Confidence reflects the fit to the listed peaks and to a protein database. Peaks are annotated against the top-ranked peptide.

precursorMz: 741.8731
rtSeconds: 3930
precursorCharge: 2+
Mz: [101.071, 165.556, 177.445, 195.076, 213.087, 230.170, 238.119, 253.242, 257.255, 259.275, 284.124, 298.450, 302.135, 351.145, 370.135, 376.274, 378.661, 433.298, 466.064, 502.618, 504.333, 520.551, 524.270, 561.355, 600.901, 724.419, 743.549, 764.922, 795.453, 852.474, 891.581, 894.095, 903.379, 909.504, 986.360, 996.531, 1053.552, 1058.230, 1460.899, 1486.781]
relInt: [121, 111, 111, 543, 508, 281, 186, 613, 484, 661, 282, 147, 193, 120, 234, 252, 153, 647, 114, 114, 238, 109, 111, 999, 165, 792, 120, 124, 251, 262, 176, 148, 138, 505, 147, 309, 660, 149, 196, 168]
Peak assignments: 561.355 y4+; 724.419 y5+; 1053.552 y10+; 433.298 y2+; 213.087 b2-H2O+; 909.504 y8+; 996.531 y9+; 284.124 b3-H2O+; 230.170 cleaved tag; 852.474 y7+; 376.274 y1+; 795.453 y6+; 504.333 y3+; 302.135 b3+; 101.071 Q immonium
Top hit: (ac)-STAQGSGGAYGAGK(tmt) (99%)
Modified residues: acetylation on the N-terminus and a TMT 6/10/11-plex tag on K14 | Backbone bonds with an ion: 11 of 13 | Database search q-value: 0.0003

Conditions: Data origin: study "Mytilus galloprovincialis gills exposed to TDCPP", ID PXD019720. This one is from Mytilus galloprovincialis. Peptides were produced with trypsin as the protease. The instrument was LTQ Orbitrap Elite.